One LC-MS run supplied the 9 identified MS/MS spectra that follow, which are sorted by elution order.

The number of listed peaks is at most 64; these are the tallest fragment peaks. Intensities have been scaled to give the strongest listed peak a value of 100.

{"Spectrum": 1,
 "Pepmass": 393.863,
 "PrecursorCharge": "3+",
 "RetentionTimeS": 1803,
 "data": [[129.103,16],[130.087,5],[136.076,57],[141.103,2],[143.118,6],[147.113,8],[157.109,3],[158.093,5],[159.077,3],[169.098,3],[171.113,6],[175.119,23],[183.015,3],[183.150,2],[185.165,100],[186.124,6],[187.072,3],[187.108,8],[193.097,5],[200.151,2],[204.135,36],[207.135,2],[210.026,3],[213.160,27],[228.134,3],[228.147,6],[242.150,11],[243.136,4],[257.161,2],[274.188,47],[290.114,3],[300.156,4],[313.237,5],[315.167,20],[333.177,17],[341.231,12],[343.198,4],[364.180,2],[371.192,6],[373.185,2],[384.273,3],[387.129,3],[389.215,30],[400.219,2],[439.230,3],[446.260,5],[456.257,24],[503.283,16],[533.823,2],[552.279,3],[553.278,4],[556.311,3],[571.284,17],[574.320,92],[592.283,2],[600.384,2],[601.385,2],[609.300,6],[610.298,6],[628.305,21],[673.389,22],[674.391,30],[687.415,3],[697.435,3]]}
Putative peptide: RALDDGYDVR
How sure: 99%
Competing matches: none in contention
Matched peaks: 136.076 = imm Y; 157.109 = y1-H2O; 158.093 = y1-NH3; 175.119 = y1; 200.151 = a2; 228.147 = b2; 257.161 = y2-NH3; 274.188 = y2; 300.156 = int(ALD); 313.237 = a3; 341.231 = b3; 389.215 = y3; 439.230 = b4-NH3; 456.257 = b4; 552.279 = y4; 553.278 = b5-H2O; 571.284 = b5; 609.300 = y5; 610.298 = b6-H2O; 628.305 = b6

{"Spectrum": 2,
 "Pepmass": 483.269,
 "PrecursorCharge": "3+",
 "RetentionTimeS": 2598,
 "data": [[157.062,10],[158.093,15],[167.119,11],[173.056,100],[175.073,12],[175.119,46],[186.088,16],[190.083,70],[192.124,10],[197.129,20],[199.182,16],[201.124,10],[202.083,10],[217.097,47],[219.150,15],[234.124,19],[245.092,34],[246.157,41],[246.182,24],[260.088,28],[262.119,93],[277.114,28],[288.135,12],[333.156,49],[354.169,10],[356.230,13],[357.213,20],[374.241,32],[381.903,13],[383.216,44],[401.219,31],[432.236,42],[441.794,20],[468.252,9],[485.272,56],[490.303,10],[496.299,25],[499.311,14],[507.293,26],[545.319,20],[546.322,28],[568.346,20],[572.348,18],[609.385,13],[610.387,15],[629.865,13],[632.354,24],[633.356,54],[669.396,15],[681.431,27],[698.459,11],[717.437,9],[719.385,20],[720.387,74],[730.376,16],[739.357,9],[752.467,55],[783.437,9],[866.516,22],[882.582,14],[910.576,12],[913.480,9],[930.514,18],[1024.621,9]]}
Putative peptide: FNALEQVKKLSGN
How sure: 90%
Competing matches: none in contention
Matched peaks: 173.056 = y2-NH3; 190.083 = y2; 234.124 = a2; 245.092 = b2-NH3; 260.088 = y3-NH3; 262.119 = b2; 277.114 = y3; 333.156 = b3; 356.230 = int(QVK); 485.272 = int(EQVK); 629.865 = b11^2; 913.480 = b8-NH3; 930.514 = b8
Likely also present: ENSSLWAR (2+), giving 175.119 = y1; 246.157 = y2; 432.236 = y3; 545.319 = y4; 632.354 = y5; 719.385 = y6

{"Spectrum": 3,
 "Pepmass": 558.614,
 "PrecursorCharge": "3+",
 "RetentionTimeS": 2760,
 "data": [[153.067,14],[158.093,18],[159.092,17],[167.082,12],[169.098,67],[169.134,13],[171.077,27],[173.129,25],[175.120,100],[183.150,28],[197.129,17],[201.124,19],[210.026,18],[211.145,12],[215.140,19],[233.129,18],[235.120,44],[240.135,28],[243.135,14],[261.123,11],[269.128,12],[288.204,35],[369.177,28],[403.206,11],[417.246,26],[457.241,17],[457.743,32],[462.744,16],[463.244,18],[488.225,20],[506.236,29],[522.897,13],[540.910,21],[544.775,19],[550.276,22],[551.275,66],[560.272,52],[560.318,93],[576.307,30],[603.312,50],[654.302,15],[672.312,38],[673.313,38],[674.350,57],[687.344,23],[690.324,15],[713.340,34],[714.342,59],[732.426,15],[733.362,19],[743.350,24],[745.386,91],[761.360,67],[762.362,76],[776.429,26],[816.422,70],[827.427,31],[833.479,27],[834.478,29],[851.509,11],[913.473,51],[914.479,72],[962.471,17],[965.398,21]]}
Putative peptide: HPGVDPSAPAAAADEIR
How sure: 99%
Competing matches: none in contention
Matched peaks: 158.093 = y1-NH3; 175.120 = y1; 235.120 = b2; 240.135 = int(APA); 288.204 = y2; 369.177 = int(PGVD); 417.246 = y3; 457.241 = y9^2; 488.225 = b5-H2O; 506.236 = b5; 603.312 = y5; 672.312 = b7-H2O; 674.350 = y6; 690.324 = b7; 733.362 = a8; 743.350 = b8-H2O; 745.386 = y7; 761.360 = b8; 816.422 = y8; 913.473 = y9

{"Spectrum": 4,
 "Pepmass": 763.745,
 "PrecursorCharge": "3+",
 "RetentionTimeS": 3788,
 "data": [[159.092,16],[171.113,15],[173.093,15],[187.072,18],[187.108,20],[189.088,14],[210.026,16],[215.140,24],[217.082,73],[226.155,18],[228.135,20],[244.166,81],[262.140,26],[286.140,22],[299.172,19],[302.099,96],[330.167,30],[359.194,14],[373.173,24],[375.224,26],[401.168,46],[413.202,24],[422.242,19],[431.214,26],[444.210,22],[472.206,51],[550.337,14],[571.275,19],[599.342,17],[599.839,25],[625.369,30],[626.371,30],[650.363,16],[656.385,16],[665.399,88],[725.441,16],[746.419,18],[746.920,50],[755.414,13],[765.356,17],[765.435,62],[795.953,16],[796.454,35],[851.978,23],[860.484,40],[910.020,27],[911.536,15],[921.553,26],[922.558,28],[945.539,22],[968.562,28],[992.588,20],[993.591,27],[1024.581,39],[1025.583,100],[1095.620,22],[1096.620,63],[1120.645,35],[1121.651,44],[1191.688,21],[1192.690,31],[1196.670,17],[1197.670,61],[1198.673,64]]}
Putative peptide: ADDVAVQVGATAAGAAGAKPPAGVPK
How sure: 99%
Competing matches: none in contention
Matched peaks: 187.072 = b2; 226.155 = y2-H2O; 228.135 = int(VGA); 244.166 = y2; 286.140 = int(DVA); 299.172 = int(AVQ); 302.099 = b3; 373.173 = a4; 401.168 = b4; 422.242 = int(PPAGV); 444.210 = a5; 472.206 = b5; 571.275 = b6; 665.399 = y7; 746.419 = y18^2; 795.953 = y19^2; 921.553 = y10; 922.558 = y10 13C; 992.588 = y11; 1120.645 = y13; 1121.651 = y13 13C; 1191.688 = y14; 1192.690 = y14 13C
Likely also present: TDITAGGSVVHIIDK (2+), giving 217.082 = b2; 262.140 = y2; 330.167 = b3; 375.224 = y3; 431.214 = b4; 625.369 = y5; 1024.581 = y10; 1095.620 = y11; 1196.670 = y12

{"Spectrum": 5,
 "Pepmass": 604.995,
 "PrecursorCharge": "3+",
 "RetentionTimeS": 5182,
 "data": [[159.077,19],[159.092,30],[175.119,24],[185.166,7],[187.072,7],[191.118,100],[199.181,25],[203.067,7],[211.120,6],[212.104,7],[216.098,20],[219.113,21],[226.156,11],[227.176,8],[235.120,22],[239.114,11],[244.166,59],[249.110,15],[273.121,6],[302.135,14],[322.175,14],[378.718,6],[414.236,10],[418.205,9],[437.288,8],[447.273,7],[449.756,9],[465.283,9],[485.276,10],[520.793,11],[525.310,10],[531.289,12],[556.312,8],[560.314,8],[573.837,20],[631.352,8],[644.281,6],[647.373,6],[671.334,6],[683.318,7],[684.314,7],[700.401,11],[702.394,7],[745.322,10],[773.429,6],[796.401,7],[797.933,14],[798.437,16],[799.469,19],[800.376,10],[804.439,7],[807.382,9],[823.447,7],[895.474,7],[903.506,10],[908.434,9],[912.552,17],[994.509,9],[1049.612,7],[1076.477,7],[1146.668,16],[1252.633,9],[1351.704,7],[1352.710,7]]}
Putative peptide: AFSDVFPHLVAATNVPK
How sure: 99%
Competing matches: none in contention
Matched peaks: 191.118 = a2; 219.113 = b2; 226.156 = y2-H2O; 244.166 = y2; 302.135 = int(SDV); 447.273 = int(PHLV); 525.310 = y10^2; 573.837 = y11^2; 647.373 = y12^2; 700.401 = y7; 797.933 = y15^2; 798.437 = y15^2 13C; 799.469 = y8; 912.552 = y9; 1049.612 = y10; 1146.668 = y11

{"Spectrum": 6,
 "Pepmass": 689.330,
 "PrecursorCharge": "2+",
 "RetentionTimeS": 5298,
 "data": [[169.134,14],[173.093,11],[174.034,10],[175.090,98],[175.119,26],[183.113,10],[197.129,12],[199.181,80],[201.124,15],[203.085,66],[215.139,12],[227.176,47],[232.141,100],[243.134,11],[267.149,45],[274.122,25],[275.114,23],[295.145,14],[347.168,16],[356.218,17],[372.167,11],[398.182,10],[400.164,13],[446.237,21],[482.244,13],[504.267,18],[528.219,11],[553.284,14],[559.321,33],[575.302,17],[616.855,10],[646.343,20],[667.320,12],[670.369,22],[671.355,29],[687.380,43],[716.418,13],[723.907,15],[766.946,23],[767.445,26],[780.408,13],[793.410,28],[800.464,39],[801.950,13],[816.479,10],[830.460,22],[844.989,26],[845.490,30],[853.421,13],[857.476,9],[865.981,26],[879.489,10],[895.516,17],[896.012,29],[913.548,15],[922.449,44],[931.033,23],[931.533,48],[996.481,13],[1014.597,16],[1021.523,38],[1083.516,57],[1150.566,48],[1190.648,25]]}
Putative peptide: FFSSENLAGMFK
How sure: 90%
Competing matches: none in contention
Matched peaks: 267.149 = a2; 295.145 = b2; 482.244 = y4; 553.284 = y5; 780.408 = y7; 996.481 = y9; 1083.516 = y10
Likely also present: LLEVEFAALEDK (2+), giving 227.176 = b2; 356.218 = b3; 504.267 = y4; 575.302 = y5; 646.343 = y6; 793.410 = y7; 922.449 = y8; 1021.523 = y9; 1150.566 = y10

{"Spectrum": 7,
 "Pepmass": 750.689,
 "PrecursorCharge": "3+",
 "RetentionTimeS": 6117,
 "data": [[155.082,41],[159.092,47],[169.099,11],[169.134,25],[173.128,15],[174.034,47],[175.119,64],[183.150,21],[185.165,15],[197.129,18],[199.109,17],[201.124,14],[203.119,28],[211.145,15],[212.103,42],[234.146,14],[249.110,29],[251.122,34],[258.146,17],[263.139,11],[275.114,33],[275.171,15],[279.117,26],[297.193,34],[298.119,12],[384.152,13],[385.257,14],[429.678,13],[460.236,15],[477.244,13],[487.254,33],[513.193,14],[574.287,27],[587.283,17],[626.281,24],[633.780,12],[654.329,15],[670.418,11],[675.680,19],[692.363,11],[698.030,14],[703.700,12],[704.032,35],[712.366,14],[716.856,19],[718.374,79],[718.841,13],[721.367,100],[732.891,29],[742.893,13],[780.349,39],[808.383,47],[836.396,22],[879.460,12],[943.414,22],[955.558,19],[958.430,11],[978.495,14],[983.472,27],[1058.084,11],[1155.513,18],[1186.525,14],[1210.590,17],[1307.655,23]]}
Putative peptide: LPDGNEPGYPGGIFDPFGWSK
How sure: 99%
Competing matches: none in contention
Matched peaks: 159.092 = imm W; 183.150 = a2; 211.145 = b2; 212.103 = int(PGG); 234.146 = y2; 384.152 = int(PDGN); 477.244 = y4; 513.193 = int(PDGNE); 587.283 = int(PGGIFD); 626.281 = b6; 654.329 = y12^2; 721.367 = y6; 780.349 = b8; 836.396 = y7; 943.414 = b9; 983.472 = y8; 1210.590 = y11; 1307.655 = y12

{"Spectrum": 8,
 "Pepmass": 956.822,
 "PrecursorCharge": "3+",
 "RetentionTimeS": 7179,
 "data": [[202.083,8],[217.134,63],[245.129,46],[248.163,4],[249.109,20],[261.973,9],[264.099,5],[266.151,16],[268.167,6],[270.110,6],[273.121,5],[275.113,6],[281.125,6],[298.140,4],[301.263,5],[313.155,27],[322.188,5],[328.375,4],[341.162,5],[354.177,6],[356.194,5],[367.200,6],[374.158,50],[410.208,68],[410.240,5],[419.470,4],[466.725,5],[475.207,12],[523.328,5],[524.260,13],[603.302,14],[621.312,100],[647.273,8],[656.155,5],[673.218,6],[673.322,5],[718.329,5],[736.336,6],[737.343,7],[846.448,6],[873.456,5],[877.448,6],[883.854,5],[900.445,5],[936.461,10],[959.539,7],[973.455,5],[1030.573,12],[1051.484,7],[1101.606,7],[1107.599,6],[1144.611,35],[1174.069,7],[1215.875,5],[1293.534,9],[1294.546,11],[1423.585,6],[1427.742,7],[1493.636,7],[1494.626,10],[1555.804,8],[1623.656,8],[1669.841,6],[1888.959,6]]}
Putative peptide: GPIAALGEHLANPWGANFATNGISVPFF
How sure: 90%
Competing matches: none in contention
Matched peaks: 268.167 = b3; 273.121 = int(TNG); 313.155 = y2; 322.188 = int(HLA); 341.162 = int(PWG); 410.208 = y3; 410.240 = b5; 523.328 = b6; 846.448 = b9; 900.445 = b18-NH3^2; 959.539 = b10; 1030.573 = b11; 1144.611 = b12; 1427.742 = b14; 1555.804 = b16; 1669.841 = b17

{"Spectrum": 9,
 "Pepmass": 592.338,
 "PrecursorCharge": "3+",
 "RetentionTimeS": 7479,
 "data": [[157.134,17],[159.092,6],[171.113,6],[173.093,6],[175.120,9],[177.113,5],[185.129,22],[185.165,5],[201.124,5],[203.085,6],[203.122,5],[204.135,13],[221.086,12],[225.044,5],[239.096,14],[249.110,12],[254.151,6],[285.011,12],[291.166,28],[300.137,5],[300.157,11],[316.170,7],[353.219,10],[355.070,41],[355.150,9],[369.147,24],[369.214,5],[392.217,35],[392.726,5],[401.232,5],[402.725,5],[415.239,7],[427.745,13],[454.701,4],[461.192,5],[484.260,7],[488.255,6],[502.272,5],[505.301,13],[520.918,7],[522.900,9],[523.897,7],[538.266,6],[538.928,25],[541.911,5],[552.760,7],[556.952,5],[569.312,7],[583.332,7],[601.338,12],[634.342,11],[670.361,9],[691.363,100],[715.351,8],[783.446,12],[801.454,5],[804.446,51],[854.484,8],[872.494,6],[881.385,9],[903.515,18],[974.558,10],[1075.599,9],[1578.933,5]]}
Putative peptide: IAMVSVVTAVLGEITSGK
How sure: 99%
Competing matches: none in contention
Matched peaks: 157.134 = a2; 171.113 = int(AV); 173.093 = int(TA); 185.129 = b2; 201.124 = int(VT); 203.085 = int(AM); 204.135 = y2; 291.166 = y3; 300.157 = int(LGE); 316.170 = b3; 392.217 = y4; 402.725 = y8^2; 415.239 = b4; 484.260 = b5-H2O; 502.272 = b5; 505.301 = y5; 583.332 = b6-H2O; 601.338 = b6; 634.342 = y6; 691.363 = y7; 783.446 = b8-H2O; 801.454 = b8; 804.446 = y8; 854.484 = b9-H2O; 872.494 = b9; 903.515 = y9; 974.558 = y10; 1075.599 = y11

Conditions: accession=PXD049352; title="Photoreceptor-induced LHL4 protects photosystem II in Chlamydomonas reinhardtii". Derived from Chlamydomonas reinhardtii. Digestion was done with trypsin. For these measurements the instrument was Orbitrap Exploris 480.